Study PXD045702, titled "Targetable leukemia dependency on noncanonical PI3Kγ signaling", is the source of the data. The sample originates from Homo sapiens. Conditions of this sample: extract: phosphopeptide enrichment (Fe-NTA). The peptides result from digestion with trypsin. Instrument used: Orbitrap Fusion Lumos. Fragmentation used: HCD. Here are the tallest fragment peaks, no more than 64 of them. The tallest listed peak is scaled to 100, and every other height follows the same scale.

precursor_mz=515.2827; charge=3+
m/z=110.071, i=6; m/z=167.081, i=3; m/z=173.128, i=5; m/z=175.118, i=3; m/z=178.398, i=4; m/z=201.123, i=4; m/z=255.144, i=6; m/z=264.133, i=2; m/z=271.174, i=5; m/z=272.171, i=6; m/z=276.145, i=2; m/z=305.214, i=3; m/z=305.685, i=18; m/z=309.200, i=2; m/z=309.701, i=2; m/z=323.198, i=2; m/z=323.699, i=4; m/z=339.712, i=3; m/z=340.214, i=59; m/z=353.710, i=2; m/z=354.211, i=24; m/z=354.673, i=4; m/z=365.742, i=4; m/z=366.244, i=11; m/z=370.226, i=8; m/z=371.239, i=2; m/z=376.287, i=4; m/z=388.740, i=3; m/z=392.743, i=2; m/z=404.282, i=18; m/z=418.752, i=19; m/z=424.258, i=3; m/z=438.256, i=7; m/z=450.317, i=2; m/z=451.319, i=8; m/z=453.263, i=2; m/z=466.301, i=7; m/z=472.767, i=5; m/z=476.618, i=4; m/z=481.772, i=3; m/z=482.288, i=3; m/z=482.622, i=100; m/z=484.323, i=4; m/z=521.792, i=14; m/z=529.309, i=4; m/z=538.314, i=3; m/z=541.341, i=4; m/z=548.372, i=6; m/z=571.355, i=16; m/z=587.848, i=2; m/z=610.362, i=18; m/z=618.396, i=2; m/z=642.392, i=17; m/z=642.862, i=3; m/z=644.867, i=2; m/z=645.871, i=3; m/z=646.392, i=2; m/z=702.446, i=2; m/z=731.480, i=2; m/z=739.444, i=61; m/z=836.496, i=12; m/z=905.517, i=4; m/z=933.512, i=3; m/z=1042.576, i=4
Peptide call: (+304.21)-VHS(+79.97)PPASLVPR - near certain, 99%
Elemental formula: C60[13C]7H112N17[15N]2O20P; Calculated monoisotopic mass: 1542.8244 Da; Bond coverage: 10 of 10; Protein's organism: Homo sapiens; Precursor neutral mass: 1542.826 Da; Order not shown by the fragments: none
Assignments: 482.622 [precursor-H3PO4^3], 739.444 [y7], 354.211 [y3-NH3], 418.752 [y8^2], 305.685 [b3-H3PO4^2], 610.362 [b3-H3PO4], 404.282 [b1], 642.392 [y6], 571.355 [y5], 521.792 [y10-H3PO4^2], 836.496 [y8], 370.226 [y7^2], 438.256 [b6-H3PO4^2], 272.171 [y2], 110.071 [imm H], 255.144 [y2-NH3], 173.128 [int(SL-CO)], 271.174 [b2^2], 1042.576 [y10-H3PO4], 354.673 [b3^2], 541.341 [b2], 484.323 [y4], 201.123 [int(SL)], 905.517 [y9-H3PO4], 376.287 [a1], 538.314 [b8-H3PO4^2], 481.772 [b7-H3PO4^2], 175.118 [y1], 305.214 [cleaved tag], 453.263 [y9-H3PO4^2], 371.239 [y3], 587.848 [b9-H3PO4^2]